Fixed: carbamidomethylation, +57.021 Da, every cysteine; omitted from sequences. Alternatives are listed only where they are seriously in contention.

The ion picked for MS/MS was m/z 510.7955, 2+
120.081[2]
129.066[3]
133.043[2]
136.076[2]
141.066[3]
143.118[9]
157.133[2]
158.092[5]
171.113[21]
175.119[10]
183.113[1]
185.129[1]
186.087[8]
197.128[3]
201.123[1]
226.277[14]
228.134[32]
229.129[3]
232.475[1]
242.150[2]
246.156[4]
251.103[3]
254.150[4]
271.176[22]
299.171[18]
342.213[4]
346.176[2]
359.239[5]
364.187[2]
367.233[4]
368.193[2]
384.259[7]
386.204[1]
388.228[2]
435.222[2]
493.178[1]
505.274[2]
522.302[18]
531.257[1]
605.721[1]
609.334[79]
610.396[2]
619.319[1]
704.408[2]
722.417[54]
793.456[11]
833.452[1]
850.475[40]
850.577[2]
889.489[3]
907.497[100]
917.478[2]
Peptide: LGGALSYLAR
ID confidence: confident
Chemical formula: C46H77N13O13; Precursor mass error: +0.1 ppm; Intensity explained: 90%; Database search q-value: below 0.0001; Organism: Chlamydomonas reinhardtii; Residues the ladder does not order: none
Interpreted peaks:
- y1, 175.119
- y2, 246.156
- y3, 359.239
- y4, 522.302
- y5, 609.334
- y6, 722.417
- y7, 793.456
- y8, 850.475
- y9, 907.497
- b2, 171.113
- b3, 228.134
- b4, 299.171
- y1-NH3, 158.092
- y2-NH3, 229.129
- y3-NH3, 342.213
- y4-NH3, 505.274
- y6-H2O, 704.408
- y7-H2O++, 388.228
- y8-NH3, 833.452
- y9-H2O, 889.489
- a2, 143.118
- a4, 271.176
- int GA, 129.066
- int AL-CO, 157.133
- int LS-H2O, 183.113
- int AL, 185.129
- int GGA, 186.087
- int LS, 201.123
- int GAL, 242.150
- int SY, 251.103
- int LSY-H2O, 346.176
- int LSY, 364.187
- int ALSY, 435.222
- imm(Y), 136.076

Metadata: The study covers Synechocystis sp. PCC 6803 and Chlamydomonas reinhardtii. Sample details: extract: co-immunoprecipitation eluate, in-gel trypsin digest. Proteolytic enzyme: trypsin. Fragmentation method: HCD.